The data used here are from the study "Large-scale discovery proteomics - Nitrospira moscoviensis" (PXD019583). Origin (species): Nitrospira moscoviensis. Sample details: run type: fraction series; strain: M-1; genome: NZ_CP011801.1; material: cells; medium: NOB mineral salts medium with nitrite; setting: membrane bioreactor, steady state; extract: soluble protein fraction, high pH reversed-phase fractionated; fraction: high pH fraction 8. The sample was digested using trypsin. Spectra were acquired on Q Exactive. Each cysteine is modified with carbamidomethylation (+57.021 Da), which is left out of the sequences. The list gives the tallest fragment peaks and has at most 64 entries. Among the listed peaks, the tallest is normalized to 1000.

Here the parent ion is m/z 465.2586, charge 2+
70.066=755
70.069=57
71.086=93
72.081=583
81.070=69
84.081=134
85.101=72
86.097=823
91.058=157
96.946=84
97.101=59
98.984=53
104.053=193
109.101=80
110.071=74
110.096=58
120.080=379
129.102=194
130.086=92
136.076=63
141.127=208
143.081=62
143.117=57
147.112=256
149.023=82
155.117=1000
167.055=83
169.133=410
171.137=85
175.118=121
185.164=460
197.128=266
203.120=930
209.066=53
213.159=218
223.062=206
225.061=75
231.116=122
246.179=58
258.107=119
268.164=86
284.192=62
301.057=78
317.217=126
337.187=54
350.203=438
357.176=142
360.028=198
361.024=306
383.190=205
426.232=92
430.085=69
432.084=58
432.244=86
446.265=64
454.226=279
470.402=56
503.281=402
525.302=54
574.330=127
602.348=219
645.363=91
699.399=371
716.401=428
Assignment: VMPVADAVK (confidence 0.99)
PTMs: none | Calculated monoisotopic mass: 928.5052 Da | Mass error: -2.7 ppm | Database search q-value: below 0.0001 | Precursor neutral mass: 928.503 Da | Order not shown by the fragments: V1-M2
Peak identities:
* 70.066 = P immonium
* 72.081 = V immonium
* 84.081 = K-NH3 immonium
* 104.053 = M immonium
* 129.102 = y1-H2O
* 130.086 = y1-NH3
* 147.112 = y1
* 203.120 = a2
* 231.116 = b2
* 246.179 = y2
* 258.107 = int(ADA)
* 268.164 = int(PVA)
* 317.217 = y3
* 350.203 = y7++
* 357.176 = int(VADA)
* 383.190 = int(PVAD)
* 432.244 = y4
* 454.226 = int(PVADA)
* 503.281 = y5
* 602.348 = y6
* 699.399 = y7